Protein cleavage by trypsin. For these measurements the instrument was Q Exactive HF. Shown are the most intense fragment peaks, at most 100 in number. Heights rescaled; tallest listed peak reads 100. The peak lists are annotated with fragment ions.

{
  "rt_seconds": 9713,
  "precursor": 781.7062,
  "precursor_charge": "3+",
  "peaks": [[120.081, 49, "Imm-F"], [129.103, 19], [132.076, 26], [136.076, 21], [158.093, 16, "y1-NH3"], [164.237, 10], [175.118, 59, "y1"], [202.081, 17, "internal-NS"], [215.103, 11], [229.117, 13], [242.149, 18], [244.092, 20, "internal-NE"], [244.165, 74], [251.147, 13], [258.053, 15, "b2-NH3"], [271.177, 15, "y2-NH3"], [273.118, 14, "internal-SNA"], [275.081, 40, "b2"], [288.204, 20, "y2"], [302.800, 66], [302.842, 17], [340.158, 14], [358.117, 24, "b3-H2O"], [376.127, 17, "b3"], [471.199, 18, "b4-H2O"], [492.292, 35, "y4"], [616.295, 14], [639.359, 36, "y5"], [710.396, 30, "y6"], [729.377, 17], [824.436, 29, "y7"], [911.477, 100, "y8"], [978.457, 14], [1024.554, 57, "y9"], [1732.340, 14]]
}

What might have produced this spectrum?
- NC(cam)TLGNETDNSLISNAFGFLR 99%

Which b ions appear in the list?
b2 and b3.

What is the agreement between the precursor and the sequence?
That is an error of +0.3 ppm, since the calculated m/z is 781.7060.